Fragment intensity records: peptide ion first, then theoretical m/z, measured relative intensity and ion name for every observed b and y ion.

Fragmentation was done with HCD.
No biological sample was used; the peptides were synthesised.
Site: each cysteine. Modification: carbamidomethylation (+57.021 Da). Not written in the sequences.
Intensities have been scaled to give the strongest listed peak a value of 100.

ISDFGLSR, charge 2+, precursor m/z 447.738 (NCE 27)
175.119: 3 "y1";
201.123: 23 "b2";
262.151: 4 "y2";
290.166: 1 "y5^2+";
316.150: 9 "b3";
347.680: 1 "y6^2+";
375.235: 4 "y3";
391.196: 1 "y7^2+";
432.257: 31 "y4";
463.219: 1 "b4";
520.240: 1 "b5";
579.325: 41 "y5";
633.324: 1 "b6";
694.352: 70 "y6";
781.384: 100 "y7"

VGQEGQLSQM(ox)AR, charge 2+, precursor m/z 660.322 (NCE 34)
157.097: 43 "b2";
175.119: 77 "y1";
285.156: 49 "b3";
393.191: 23 "y3";
521.250: 21 "y4";
608.282: 93 "y5";
721.366: 88 "y6";
906.446: 100 "y8";
1035.489: 73 "y9"

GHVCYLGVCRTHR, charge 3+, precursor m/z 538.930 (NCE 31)
175.119: 17 "y1";
195.088: 53 "b2";
294.156: 13 "b3";
443.227: 4 "y7^2+";
454.187: 3 "b4";
499.769: 4 "y8^2+";
581.301: 11 "y9^2+";
652.305: 5 "b11^2+";
661.316: 78 "y10^2+";
710.850: 100 "y11^2+";
720.835: 2 "b12^2+";
729.357: 2 "y5"

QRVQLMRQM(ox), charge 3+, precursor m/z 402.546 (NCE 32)
166.053: 100 "y1";
285.167: 28 "b2";
384.235: 51 "b3";
450.213: 24 "y3";
456.763: 7 "b7^2+";
512.294: 60 "b4";
520.793: 9 "b8^2+";
539.286: 8 "y8^2+";
581.253: 58 "y4";
625.378: 14 "b5";
694.337: 24 "y5";
756.419: 8 "b6"

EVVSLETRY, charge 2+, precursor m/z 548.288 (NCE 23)
182.081: 7 "y1";
229.118: 46 "b2";
328.187: 14 "b3";
338.182: 4 "y2";
341.182: 2 "y5^2+";
384.698: 10 "y6^2+";
415.219: 4 "b4";
434.232: 28 "y7^2+";
439.230: 22 "y3";
457.751: 4 "b8^2+";
483.766: 1 "y8^2+";
528.303: 2 "b5";
568.273: 65 "y4";
657.345: 1 "b6";
681.357: 34 "y5";
758.393: 1 "b7";
768.389: 100 "y6";
867.457: 65 "y7";
914.494: 3 "b8";
966.525: 1 "y8"

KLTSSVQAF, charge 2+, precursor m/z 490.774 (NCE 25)
166.086: 100 "y1";
237.123: 64 "y2";
242.186: 3 "b2";
308.687: 5 "b6^2+";
343.234: 7 "b3";
365.182: 9 "y3";
372.716: 29 "b7^2+";
408.235: 15 "b8^2+";
430.266: 2 "b4";
464.250: 1 "y4";
517.298: 11 "b5";
616.366: 45 "b6";
638.314: 1 "y6";
739.362: 1 "y7";
744.425: 92 "b7";
815.462: 81 "b8"

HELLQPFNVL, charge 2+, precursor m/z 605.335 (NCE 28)
132.102: 3 "y1";
231.170: 10 "y2";
267.109: 8 "b2";
311.171: 7 "b5^2+";
345.213: 2 "y3";
359.698: 11 "b6^2+";
380.193: 6 "b3";
433.232: 6 "b7^2+";
490.253: 6 "b8^2+";
492.282: 1 "y4";
493.277: 14 "b4";
539.788: 34 "b9^2+";
589.334: 13 "y5";
621.336: 100 "b5";
717.393: 1 "y6";
718.388: 1 "b6";
865.457: 12 "b7";
979.500: 34 "b8";
1078.568: 4 "b9"

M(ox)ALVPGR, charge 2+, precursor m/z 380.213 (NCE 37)
175.119: 45 "y1";
214.634: 1 "y4^2+";
219.080: 25 "b2";
232.140: 7 "y2";
271.176: 1 "y5^2+";
329.193: 100 "y3";
332.164: 14 "b3";
428.262: 43 "y4";
541.346: 28 "y5";
612.383: 13 "y6"

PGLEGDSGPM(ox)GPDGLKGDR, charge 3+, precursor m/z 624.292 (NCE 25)
155.081: 32 "b2";
175.119: 15 "y1";
268.166: 31 "b3";
323.188: 34 "y6^2+";
347.167: 12 "y3";
397.208: 49 "b4";
429.227: 15 "y8^2+";
454.230: 2 "b5";
457.738: 21 "y9^2+";
475.262: 7 "y4";
569.257: 25 "b6";
579.782: 23 "y11^2+";
588.346: 3 "y5";
608.293: 28 "y12^2+";
645.368: 11 "y6";
651.809: 65 "y13^2+";
656.289: 5 "b7";
709.322: 14 "y14^2+";
713.310: 16 "b8";
737.833: 100 "y15^2+";
802.354: 74 "y16^2+";
848.878: 14 "b18^2+";
857.448: 11 "y8";
858.896: 34 "y17^2+";
887.407: 60 "y18^2+";
914.469: 17 "y9";
957.398: 5 "b10";
1014.420: 3 "b11";
1226.499: 8 "b13"

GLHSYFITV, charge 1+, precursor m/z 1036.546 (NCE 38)
219.134: 5 "y2";
308.172: 100 "b3";
395.204: 60 "b4";
558.267: 16 "b5";
705.336: 13 "b6"

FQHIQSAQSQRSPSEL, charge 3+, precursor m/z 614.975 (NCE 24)
132.102: 77 "y1";
261.145: 11 "y2";
276.134: 7 "b2";
327.672: 5 "b5^2+";
348.177: 3 "y3";
371.188: 7 "b6^2+";
406.706: 17 "b7^2+";
408.714: 1 "y7^2+";
413.193: 20 "b3";
445.229: 18 "y4";
452.230: 6 "y8^2+";
470.735: 22 "b8^2+";
514.251: 8 "b9^2+";
516.259: 8 "y9^2+";
526.277: 15 "b4";
532.261: 7 "y5";
551.778: 2 "y10^2+";
578.281: 2 "b10^2+";
595.294: 2 "y11^2+";
654.336: 19 "b5";
656.331: 19 "b11^2+";
659.323: 1 "y12^2+";
688.362: 11 "y6";
699.847: 37 "b12^2+";
741.368: 8 "b6";
748.374: 4 "b13^2+";
784.395: 4 "y14^2+";
791.890: 45 "b14^2+";
812.405: 15 "b7";
816.421: 10 "y7";
856.411: 100 "b15^2+";
903.453: 30 "y8";
940.464: 7 "b8";
1027.496: 1 "b9";
1031.512: 10 "y9";
1155.554: 1 "b10";
1189.581: 1 "y11";
1311.655: 1 "b11"

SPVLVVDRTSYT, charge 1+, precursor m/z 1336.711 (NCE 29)
284.160: 6 "b3";
397.245: 13 "b4";
496.313: 19 "b5";
595.381: 10 "b6";
627.310: 100 "y5";
710.408: 4 "b7";
742.337: 5 "y6";
841.405: 2 "y7";
866.509: 16 "b8";
940.473: 2 "y8";
967.557: 7 "b9";
1053.557: 3 "y9";
1054.589: 5 "b10";
1152.626: 12 "y10";
1217.652: 31 "b11"

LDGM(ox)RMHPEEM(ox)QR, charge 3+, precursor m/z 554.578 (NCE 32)
175.119: 6 "y1";
229.118: 7 "b2";
303.178: 1 "y2";
403.179: 100 "y6^2+";
429.191: 11 "b7^2+";
450.213: 5 "y3";
471.709: 2 "y7^2+";
542.239: 3 "b9^2+";
579.255: 20 "y4";
606.760: 2 "b10^2+";
680.278: 4 "b11^2+";
688.797: 1 "y10^2+";
708.298: 23 "y5";
717.308: 12 "y11^2+";
720.317: 4 "b6";
744.307: 2 "b12^2+";
774.821: 15 "y12^2+";
805.351: 28 "y6";
857.376: 36 "b7";
942.410: 2 "y7"

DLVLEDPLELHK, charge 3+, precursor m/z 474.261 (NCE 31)
147.113: 30 "y1";
229.118: 100 "b2";
284.172: 18 "y2";
328.187: 15 "b3";
368.721: 47 "y6^2+";
397.256: 17 "y3";
426.235: 17 "y7^2+";
490.756: 10 "y8^2+";
526.298: 21 "y4";
547.298: 51 "y9^2+";
596.832: 23 "y10^2+";
639.382: 11 "y5";
736.435: 96 "y6";
851.462: 60 "y7";
980.505: 70 "y8";
1093.589: 8 "y9"